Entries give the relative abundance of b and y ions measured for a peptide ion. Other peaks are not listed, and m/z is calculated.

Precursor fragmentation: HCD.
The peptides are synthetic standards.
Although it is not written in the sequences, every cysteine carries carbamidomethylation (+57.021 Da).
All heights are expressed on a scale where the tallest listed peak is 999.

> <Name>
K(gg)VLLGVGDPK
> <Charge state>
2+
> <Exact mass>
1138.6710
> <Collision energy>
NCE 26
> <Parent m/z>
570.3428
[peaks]
147.113, 20 [y1]
244.166, 999 [y2]
342.214, 210 [b2]
359.193, 10 [y3]
416.214, 80 [y4]
455.298, 200 [b3]
515.282, 30 [y5]
568.382, 190 [b4]
572.304, 240 [y6]
625.403, 30 [b5]
685.388, 240 [y7]
724.472, 120 [b6]
781.493, 20 [b7]
798.472, 529 [y8]
896.520, 629 [b8]
897.540, 260 [y9]

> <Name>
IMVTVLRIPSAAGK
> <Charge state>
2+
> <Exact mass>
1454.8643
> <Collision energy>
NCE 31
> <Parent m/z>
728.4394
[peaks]
147.113, 511 [y1]
204.134, 581 [y2]
245.132, 999 [b2]
275.171, 302 [y3]
344.200, 163 [b3]
346.208, 116 [y4]
433.241, 209 [y5]
445.248, 116 [b4]
506.319, 46 [y10^2]
530.293, 558 [y6]
544.316, 70 [b5]
556.843, 186 [y11^2]
606.377, 534 [y12^2]
643.377, 720 [y7]
671.897, 441 [y13^2]
799.478, 511 [y8]
813.502, 232 [b7]
912.562, 349 [y9]
926.586, 256 [b8]
1011.631, 372 [y10]
1110.670, 46 [b10]
1112.679, 581 [y11]
1181.708, 139 [b11]
1211.747, 441 [y12]
1252.745, 209 [b12]
1309.766, 116 [b13]
1342.787, 70 [y13]

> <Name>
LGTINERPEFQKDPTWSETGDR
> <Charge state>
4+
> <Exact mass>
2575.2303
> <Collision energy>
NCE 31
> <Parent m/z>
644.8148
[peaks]
171.113, 350 [b2]
175.119, 190 [y1]
224.611, 20 [y4^2]
272.160, 190 [b3]
332.648, 10 [y6^2]
347.167, 120 [y3]
425.688, 20 [y7^2]
448.215, 390 [y4]
524.738, 420 [y9^2]
577.258, 280 [y5]
582.252, 40 [y10^2]
598.276, 20 [y15^3]
646.299, 110 [y11^2]
650.310, 30 [y16^3]
664.290, 839 [y6]
693.324, 80 [y17^3]
710.329, 20 [y12^2]
731.338, 450 [y18^3]
763.038, 40 [b20^3]
764.891, 80 [b13^2]
769.033, 260 [y19^3]
783.863, 50 [y13^2]
802.716, 230 [y20^3]
821.723, 579 [y21^3]
850.369, 539 [y7]
863.942, 30 [b15^2]
896.910, 50 [y15^2]
951.417, 200 [y8]
1039.482, 40 [y17^2]
1048.469, 999 [y9]
1096.504, 110 [y18^2]
1115.542, 50 [b19^2]
1153.046, 20 [y19^2]
1163.496, 270 [y10]
1291.591, 40 [y11]

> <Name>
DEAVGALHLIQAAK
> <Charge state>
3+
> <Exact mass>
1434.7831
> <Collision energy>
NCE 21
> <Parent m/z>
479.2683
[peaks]
147.113, 10 [y1]
245.077, 350 [b2]
316.114, 170 [b3]
390.740, 20 [y7^2]
415.182, 30 [b4]
447.282, 20 [y8^2]
482.801, 30 [y9^2]
511.311, 549 [y10^2]
530.330, 20 [y5]
560.846, 400 [y11^2]
596.364, 999 [y12^2]
643.414, 20 [y6]
780.473, 20 [y7]